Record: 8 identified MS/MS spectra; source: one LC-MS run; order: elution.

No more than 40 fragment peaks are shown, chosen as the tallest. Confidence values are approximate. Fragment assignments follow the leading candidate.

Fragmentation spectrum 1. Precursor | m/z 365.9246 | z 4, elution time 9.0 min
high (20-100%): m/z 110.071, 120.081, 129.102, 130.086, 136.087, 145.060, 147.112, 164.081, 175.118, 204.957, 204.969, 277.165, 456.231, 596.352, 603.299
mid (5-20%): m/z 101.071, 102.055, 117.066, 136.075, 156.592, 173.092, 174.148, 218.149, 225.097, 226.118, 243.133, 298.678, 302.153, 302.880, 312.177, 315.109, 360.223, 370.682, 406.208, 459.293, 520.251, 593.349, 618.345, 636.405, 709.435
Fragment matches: y1 +R 175.118 | y2 +H 312.177 | y2++ 156.592 | y4 +GS 456.231 | y5 +F 603.299 | y5++ 302.153 | y6++ +H 370.682 | b1 +[+26.0157]-H 164.081 | b2 +L 277.165 | b3 +E 406.208 | b4 +N 520.251 | a1 136.087 | internal-GS-CO 117.066 | internal-GS 145.060 | internal-SH 225.097 | internal-LE 243.133 | Imm-E 102.055 | Imm-H 110.071 | Imm-F 120.081
Possible peptides:
#1 [+26.0157]-HLENNSHFGSHR, 85%
Cleavages seen: 9 of 11; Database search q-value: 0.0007; Species: Mus musculus; Order not shown by the fragments: N5-S6, G9-S10

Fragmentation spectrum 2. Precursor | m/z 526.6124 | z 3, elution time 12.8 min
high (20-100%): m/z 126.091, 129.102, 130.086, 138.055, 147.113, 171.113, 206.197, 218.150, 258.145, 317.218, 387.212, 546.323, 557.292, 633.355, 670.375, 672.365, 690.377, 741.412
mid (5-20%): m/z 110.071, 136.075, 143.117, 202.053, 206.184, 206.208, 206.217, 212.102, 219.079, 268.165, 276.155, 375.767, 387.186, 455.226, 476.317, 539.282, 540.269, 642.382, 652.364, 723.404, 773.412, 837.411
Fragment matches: y1 +K 147.113 | y2 +A 218.150 | y3 +V 317.218 | y6 +GTA 546.323 | y7 +S 633.355 | y8 +G 690.377 | y9 +M[+15.9949] 837.411 | b1 +[+42.0106]-K 171.113 | b2 +S 258.145 | b3 +E 387.186 | b5 +IG 557.292 | b6 +I 670.375 | b7 +A 741.412 | y1-H2O 129.102 | y1-NH3 130.086 | y8-H2O 672.365 | y9-CH4SO 773.412 | b5-H2O 539.282 | b5-NH3 540.269 | b6-H2O 652.364 | b7-H2O 723.404 | a1 143.117 | a6 642.382 | internal-AM[+15.9949] 219.079
Possible peptides:
#1 [+42.0106]-KSEIGIAM[+15.9949]GSGTAVAK, 90%
Cleavages seen: 12 of 15; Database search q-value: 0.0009; Species: Mus musculus; Order not shown by the fragments: I4-G5, G11-A13

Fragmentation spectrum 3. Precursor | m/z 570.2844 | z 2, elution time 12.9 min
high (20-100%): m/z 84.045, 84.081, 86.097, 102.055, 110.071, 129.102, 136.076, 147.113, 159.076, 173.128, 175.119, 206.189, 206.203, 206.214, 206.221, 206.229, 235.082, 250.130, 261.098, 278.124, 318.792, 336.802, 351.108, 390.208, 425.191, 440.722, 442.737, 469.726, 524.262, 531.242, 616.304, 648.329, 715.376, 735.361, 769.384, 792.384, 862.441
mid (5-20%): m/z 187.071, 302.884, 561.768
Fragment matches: y1 +R 175.119 | y4 +AGS 390.208 | y6 +PE 616.304 | y7 +V 715.376 | y8 +F 862.441 | b2 +[+26.0157]-NH 278.124 | b3 +F 425.191 | b4 +V 524.262 | b2-NH3 261.098 | a2 250.130 | prec-NH3++ 561.768 | Imm-E-H2O 84.045 | Imm-E 102.055 | Imm-H 110.071
Possible peptides:
#1 [+26.0157]-NHFVPEAGSR, 85%
Cleavages seen: 5 of 9; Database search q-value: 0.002; Species: Mus musculus; Order not shown by the fragments: N1-H2, P5-E6, A7-S9

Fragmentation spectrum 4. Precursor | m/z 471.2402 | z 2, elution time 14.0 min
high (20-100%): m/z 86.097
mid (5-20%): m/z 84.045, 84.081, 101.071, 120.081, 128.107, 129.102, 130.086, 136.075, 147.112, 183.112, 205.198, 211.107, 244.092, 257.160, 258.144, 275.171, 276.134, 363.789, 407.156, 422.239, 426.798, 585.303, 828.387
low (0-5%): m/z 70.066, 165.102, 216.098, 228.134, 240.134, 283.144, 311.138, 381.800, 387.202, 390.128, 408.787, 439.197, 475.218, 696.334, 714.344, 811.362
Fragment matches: y1 +K 147.112 | y2 +Q 275.171 | y3 +F 422.239 | y4 +Y 585.303 | y5 +Q[+0.9840] 714.344 | y6 +N 828.387 | b2 +LN 228.134 | y1-H2O 129.102 | y1-NH3 130.086 | y2-H2O 257.160 | y2-NH3 258.144 | y6-NH3 811.362 | b2-NH3 211.107 | internal-NQ[+0.9840]-CO 216.098 | internal-NQ[+0.9840] 244.092 | internal-FQ 276.134 | internal-YF-CO 283.144 | internal-YF 311.138 | internal-NQ[+0.9840]Y 407.156 | internal-YFQ 439.197 | Imm-Q-NH3 84.045 | Imm-K-NH3 84.081 | Imm-L/I 86.097 | Imm-Q 101.071 | Imm-F 120.081 | Imm-Y 136.075
Possible peptides:
#1 LNQ[+0.9840]YFQK, 99%
Cleavages seen: 6 of 6; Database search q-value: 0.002; Species: Mus musculus; Order not shown by the fragments: none

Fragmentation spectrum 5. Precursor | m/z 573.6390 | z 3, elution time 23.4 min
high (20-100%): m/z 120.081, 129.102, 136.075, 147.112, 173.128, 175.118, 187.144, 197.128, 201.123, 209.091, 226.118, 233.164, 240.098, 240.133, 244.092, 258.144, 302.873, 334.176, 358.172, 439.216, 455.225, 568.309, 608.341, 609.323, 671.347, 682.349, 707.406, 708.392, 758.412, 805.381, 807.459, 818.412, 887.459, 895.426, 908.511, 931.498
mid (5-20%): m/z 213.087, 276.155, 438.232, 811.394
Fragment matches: y1 +K 147.112 | y2 +Q[+0.9840] 276.155 | y3 +Y 439.216 | y5 +GL 609.323 | y6 +V 708.392 | y7 +V 807.459 | y8 +T 908.511 | b3 +NKD 358.172 | b4 +P 455.225 | b5 +L 568.309 | b6 +N 682.349 | b7 +E 811.394 | y1-H2O 129.102 | y2-H2O 258.144 | b2-NH3 226.118 | internal-GLY 334.176 | Imm-Y 136.075
Possible peptides:
#1 NKDPLNETVVGLYQ[+0.9840]K, 98%
Cleavages seen: 11 of 14; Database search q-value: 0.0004; Order not shown by the fragments: N1-D3, G11-L12

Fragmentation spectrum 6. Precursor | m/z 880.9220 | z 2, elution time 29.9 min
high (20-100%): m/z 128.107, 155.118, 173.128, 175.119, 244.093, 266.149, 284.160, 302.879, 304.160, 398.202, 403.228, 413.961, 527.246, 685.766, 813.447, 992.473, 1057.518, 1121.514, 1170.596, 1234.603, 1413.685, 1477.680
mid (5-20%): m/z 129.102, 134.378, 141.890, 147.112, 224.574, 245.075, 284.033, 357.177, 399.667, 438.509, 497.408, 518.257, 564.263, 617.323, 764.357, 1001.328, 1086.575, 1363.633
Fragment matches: y1 +R 175.119 | y2 +E 304.160 | y3 +V 403.228 | y4 +D 518.257 | y5 +V 617.323 | y6 +M[+15.9949] 764.357 | y8 +DL 992.473 | y9 +E 1121.514 | y10 +I 1234.603 | y11 +E 1363.633 | y12 +N 1477.680 | b2 +[+42.0106]-LQ 284.160 | b3 +N 398.202 | b4 +E 527.246 | y7-CH4SO 813.447 | y9-CH4SO 1057.518 | y10-CH4SO 1170.596 | y12-CH4SO 1413.685 | b2-H2O 266.149 | a1 128.107 | internal-NE 244.093 | internal-ED 245.075 | internal-NEI 357.177
Possible peptides:
#1 [+42.0106]-LQNEIEDLM[+15.9949]VDVER, 90%
Cleavages seen: 11 of 13; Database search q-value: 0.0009; Order not shown by the fragments: L1-Q2, D7-L8

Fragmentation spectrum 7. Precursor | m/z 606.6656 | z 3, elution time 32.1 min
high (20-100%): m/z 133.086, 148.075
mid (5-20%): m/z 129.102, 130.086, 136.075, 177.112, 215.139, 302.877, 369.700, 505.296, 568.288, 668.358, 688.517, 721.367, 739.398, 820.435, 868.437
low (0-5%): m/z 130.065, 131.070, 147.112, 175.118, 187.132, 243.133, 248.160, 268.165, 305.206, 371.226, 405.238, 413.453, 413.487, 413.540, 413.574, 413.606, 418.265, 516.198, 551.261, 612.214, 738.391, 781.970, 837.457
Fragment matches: y1 +K 147.112 | y2 +T 248.160 | y4 +GL 418.265 | y5 +S 505.296 | y6 +Y 668.358 | y7 +A 739.398 | y8 +E 868.437 | b2 +[+26.0157]-QL 268.165 | b4 +YH 568.288 | b6 +LG 738.391 | b6++ 369.700 | b7 +V 837.457 | y1-H2O 129.102 | y1-NH3 130.086 | b4-NH3 551.261 | b6-NH3 721.367 | b7-NH3 820.435 | Imm-Y 136.075
Possible peptides:
#1 [+26.0157]-QLYHLGVIEAYSGLTK, 85%
Cleavages seen: 11 of 15; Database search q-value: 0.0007; Species: Mus musculus; Order not shown by the fragments: Q1-L2, Y3-H4, L5-G6, G13-L14

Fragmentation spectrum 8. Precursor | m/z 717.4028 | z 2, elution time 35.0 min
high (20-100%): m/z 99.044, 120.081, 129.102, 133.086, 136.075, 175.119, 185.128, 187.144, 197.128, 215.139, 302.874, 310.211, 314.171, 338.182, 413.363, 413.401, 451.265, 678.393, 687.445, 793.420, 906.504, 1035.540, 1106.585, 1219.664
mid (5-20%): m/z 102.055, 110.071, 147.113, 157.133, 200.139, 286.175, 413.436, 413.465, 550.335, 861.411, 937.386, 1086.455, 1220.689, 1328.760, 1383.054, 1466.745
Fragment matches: y1 +R 175.119 | y2 +Y 338.182 | y3 +L 451.265 | y4 +V 550.335 | y5 +Q 678.393 | y6 +N[+0.9840] 793.420 | y7 +L 906.504 | y8 +E 1035.540 | y9 +A 1106.585 | y10 +L 1219.664 | b2 +LT 215.139 | b2-H2O 197.128 | b3-H2O 310.211 | a2 187.144 | internal-LA-CO 157.133 | internal-LA 185.128 | internal-TLA 286.175 | internal-LAE 314.171 | Imm-E 102.055 | Imm-Y 136.075
Possible peptides:
#1 LTLAELN[+0.9840]QVLYR, 98%
Cleavages seen: 10 of 11; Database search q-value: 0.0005; Species: Mus musculus; Order not shown by the fragments: L1-T2

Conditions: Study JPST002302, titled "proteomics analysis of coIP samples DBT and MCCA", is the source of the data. organism=Mus musculus. Co-immunoprecipitation proteomics from mouse hearts to examine interaction partners of BCKDH complex component DBT and of MCCA in wild type versus mitolnc-deficient mice. Specific antibody pull-downs are compared with IgG control pull-downs, with three biological replicates per group, each analysed as several runs. Conditions of this sample: treatment: IgG control pull-down. The digest was prepared with trypsin. Tandem mass spectra were obtained on Q Exactive by means of HCD fragmentation.